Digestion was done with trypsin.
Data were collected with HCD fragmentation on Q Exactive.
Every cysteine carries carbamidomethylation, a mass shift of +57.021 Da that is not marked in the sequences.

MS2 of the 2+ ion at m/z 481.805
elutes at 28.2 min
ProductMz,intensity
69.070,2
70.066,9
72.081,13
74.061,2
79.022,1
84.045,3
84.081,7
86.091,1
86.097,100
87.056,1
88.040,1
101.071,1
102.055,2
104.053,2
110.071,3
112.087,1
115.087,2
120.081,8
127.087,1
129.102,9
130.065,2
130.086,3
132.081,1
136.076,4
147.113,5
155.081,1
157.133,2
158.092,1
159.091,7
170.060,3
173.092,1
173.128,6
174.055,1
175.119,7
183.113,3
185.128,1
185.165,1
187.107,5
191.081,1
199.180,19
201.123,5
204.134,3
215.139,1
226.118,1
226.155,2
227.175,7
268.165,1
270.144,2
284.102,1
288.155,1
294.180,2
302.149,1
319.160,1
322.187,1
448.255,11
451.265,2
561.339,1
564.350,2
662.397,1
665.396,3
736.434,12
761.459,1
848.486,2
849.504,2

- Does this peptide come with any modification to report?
  None to report.

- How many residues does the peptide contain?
  Its length is 8 residues.

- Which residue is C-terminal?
  R, arginine.

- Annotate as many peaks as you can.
  - 74.061: Imm-T
- 86.097: Imm-L/I
- 112.087: Imm-R-NH3
- 136.076: Imm-Y
- 155.081: internal-AT-H2O
- 157.133: internal-LA-CO
- 158.092: y1-NH3
- 173.092: internal-AT
- 175.119: y1
- 185.128: internal-LA
- 199.180: a2
- 215.139: internal-TL
- 227.175: b2
- 451.265: y3
- 564.350: y4
- 665.396: y5
- 736.434: y6

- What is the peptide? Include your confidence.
  LLATLYLR (0.99)

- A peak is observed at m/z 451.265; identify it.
  At m/z 451.265: y3, corresponding to the last 3 residues (YLR), charge 1+.

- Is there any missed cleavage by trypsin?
  No missed sites.

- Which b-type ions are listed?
  b2.

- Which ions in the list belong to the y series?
  y1, y3, y4, y5 and y6.